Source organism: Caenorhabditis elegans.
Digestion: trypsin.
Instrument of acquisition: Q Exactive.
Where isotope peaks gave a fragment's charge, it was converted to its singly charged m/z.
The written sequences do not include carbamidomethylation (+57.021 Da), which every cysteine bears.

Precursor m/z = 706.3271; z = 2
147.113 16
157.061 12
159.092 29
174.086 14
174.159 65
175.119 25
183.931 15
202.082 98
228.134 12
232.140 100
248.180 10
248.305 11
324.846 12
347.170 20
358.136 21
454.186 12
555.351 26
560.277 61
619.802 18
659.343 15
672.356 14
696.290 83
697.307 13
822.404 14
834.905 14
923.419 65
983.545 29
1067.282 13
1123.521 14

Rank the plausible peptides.
NSSSINISFDN[Deamidated]GR
Conf.: almost certain, 99%
Next best: none

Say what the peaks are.
y1 at 175.119, y2 at 232.140, y3 at 347.170, y6 at 696.290, y8 at 923.419, y10 at 1123.521, b2 at 202.082, b4-H2O at 358.136, a2 at 174.086, int(IN) at 228.134

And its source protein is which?
Cytosolic carboxypeptidase 1 (ccpp-1, O76373), residues 400 to 412.